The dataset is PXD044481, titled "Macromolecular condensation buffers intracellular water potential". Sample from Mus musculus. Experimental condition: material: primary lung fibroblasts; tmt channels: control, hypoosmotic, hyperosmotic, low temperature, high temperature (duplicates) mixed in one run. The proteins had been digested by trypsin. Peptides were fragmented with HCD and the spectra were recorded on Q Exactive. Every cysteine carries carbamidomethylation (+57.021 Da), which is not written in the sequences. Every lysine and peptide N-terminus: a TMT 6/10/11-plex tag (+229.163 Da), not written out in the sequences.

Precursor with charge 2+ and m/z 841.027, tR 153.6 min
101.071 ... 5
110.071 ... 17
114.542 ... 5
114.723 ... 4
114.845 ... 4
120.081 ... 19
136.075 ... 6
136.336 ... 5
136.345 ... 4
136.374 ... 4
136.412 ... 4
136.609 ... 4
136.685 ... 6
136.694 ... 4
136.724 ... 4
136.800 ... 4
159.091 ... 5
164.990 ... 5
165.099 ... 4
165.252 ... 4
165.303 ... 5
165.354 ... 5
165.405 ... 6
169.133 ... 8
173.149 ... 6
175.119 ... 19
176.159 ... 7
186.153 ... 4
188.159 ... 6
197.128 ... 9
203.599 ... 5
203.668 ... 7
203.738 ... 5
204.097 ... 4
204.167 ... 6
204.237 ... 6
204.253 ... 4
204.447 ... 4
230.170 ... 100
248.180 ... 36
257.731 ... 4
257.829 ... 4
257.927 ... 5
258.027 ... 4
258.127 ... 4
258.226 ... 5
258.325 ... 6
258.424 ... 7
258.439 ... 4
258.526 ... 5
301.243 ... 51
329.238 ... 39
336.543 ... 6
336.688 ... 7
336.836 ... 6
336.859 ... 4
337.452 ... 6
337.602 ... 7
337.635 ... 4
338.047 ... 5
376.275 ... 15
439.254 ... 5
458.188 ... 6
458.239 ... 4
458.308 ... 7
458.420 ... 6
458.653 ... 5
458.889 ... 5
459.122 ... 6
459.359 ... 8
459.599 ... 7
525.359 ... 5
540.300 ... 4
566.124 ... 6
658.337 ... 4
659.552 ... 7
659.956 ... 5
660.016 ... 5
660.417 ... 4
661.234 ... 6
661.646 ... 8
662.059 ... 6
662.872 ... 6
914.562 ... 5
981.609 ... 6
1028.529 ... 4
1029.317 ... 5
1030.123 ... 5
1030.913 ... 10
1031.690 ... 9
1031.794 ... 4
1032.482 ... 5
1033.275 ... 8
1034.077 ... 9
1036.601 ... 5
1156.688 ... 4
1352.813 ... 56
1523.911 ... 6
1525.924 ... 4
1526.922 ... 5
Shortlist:
* VPVLETLIELVAR - confident
Chemical formula: C75[13C]4H138N17[15N]O21
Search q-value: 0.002
Protein: Lysine-specific demethylase 5B (Kdm5b, Q80Y84)
Protein positions: 1033-1045
Taxon: Mus musculus
Neutral mass: 1680.039 Da
Ions assigned:
175.119: y(1)
230.170: tag ion
301.243: a(1)
329.238: b(1)
439.254: int. PVLE
458.308: y(4)
525.359: b(3)
540.300: int. PVLET
914.562: y(8)
981.609: b(7)
1156.688: y(10)
1352.813: y(12)